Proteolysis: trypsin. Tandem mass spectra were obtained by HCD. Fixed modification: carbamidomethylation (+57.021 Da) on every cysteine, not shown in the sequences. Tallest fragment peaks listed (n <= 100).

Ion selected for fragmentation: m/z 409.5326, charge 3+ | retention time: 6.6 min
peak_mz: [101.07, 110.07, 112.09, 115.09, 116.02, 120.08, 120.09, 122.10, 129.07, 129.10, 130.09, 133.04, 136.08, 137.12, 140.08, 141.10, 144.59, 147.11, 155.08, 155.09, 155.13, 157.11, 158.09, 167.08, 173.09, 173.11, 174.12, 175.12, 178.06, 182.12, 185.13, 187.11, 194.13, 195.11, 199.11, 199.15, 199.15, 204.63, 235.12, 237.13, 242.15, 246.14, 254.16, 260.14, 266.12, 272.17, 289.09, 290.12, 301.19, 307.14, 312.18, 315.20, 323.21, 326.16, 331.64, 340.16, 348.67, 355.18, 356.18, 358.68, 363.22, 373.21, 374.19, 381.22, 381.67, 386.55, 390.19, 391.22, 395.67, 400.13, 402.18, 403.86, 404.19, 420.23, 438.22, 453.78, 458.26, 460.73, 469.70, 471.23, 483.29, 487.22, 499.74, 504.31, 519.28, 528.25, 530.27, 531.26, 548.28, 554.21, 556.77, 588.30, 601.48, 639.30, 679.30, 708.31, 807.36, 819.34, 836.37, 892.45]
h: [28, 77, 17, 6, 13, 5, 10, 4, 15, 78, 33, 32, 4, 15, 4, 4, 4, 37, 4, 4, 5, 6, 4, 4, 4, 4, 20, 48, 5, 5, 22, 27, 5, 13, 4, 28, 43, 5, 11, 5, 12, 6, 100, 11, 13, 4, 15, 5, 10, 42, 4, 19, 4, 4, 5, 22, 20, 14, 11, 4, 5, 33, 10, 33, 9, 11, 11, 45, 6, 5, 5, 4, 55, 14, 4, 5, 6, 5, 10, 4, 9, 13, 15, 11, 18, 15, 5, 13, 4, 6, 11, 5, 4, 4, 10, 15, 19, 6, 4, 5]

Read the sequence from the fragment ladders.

Given a precursor m/z of 409.5326 and a charge of 3+, the neutral mass equals 1225.576 Da.

y series read C-terminus first; origin at water plus a proton (19.018):
y1 147.11: +128.09 = K
y2 307.14: +160.03 = C(+57.02)
y3 420.23: +113.09 = L/I
y4 548.28: +128.05 = Q
y5 708.31: +160.03 = C(+57.02)
y6 836.37: +128.06 = Q
MH+ minus the last y ion: 390.21 = unidentified residues

Start at 1.007 (a proton) and follow the b series from the N-terminus:
b2 254.16: +253.15 = a gap that may be P + R (this step gives no order)
b3 391.22: +137.06 = H
b4 519.28: +128.06 = Q
b5 679.30: +160.02 = C(+57.02)
b6 807.36: +128.06 = Q
Mass difference, last b ion to MH+ minus H2O: 401.21 = unidentified residues

Reading, N- to C-terminus: (253.15 Da)HQCQLCK (unresolved stretches are given as masses). Read L as L or I.

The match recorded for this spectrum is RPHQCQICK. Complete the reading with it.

253.15: RP, 253.154 by calculation
The whole peptide comes to 1225.581 Da, against 1225.576 measured.

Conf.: 0.99
Interpreted peaks:
| m/z | ion |
|---|---|
| 101.07 | imm(Q) |
| 110.07 | imm(H) |
| 112.09 | imm(R-NH3) |
| 129.10 | y_1-H2O |
| 130.09 | y_1-NH3 |
| 133.04 | imm(C(cam)) |
| 147.11 | y_1 |
| 187.11 | b_3-H2O²⁺ |
| 235.12 | int(PH) |
| 237.13 | b_2-NH3 |
| 242.15 | int(QI) |
| 254.16 | b_2 |
| 260.14 | b_4²⁺ |
| 266.12 | int(HQ) |
| 289.09 | int(QC) |
| 290.12 | y_2-NH3 |
| 307.14 | y_2 |
| 331.64 | b_5-NH3²⁺ |
| 340.16 | b_5²⁺ |
| 363.22 | a_3 |
| 373.21 | b_3-H2O |
| 374.19 | b_3-NH3 |
| 391.22 | b_3 |
| 395.67 | b_6-NH3²⁺ |
| 402.18 | int(CQI) |
| 403.86 | parent-NH3³⁺ |
| 404.19 | b_6²⁺ |
| 420.23 | y_3 |
| 460.73 | b_7²⁺ |
| 487.22 | y_7²⁺ |
| 519.28 | b_4 |
| 530.27 | y_4-H2O |
| 531.26 | y_4-NH3 |
| 548.28 | y_4 |
| 554.21 | int(HQCQ) |
| 679.30 | b_5 |
| 708.31 | y_5 |
| 807.36 | b_6 |
| 819.34 | y_6-NH3 |
| 836.37 | y_6 |